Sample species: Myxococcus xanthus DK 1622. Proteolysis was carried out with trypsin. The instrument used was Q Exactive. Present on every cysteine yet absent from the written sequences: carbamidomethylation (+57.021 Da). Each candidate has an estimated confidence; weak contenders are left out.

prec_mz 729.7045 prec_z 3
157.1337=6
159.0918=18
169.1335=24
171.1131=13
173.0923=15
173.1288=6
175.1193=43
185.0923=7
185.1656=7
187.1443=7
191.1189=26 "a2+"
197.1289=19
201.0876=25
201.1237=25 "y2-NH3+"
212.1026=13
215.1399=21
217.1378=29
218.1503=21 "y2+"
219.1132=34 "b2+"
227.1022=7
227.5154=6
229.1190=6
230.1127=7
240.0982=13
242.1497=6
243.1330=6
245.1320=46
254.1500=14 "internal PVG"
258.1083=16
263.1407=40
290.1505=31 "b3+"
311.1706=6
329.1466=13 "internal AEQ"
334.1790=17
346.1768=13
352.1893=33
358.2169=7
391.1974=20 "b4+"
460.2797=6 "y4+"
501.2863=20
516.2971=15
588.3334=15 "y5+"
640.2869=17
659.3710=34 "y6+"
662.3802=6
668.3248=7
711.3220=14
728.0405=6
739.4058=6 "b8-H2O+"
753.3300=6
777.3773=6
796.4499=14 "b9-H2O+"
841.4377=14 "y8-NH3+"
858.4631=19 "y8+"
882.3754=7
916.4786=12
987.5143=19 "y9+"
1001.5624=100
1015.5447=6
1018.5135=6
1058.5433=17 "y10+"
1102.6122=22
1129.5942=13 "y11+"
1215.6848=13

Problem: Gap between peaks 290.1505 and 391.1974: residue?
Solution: Subtraction gives 101.0469, which matches the residue mass of threonine (T) (101.0477).

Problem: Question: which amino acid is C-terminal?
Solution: That is lysine (K).

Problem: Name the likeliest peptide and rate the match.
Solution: AFATPVGIGDEAAEQAAQELAK (confident)
Another precursor seems to contribute: LMLTPELSSLVTR, 2+, precursor 730.41. Ions: y1+ 175.1193, b2+ 245.1320, b3+ 358.2169, y6+ 662.3802, y9+ 1001.5624, y10+ 1102.6122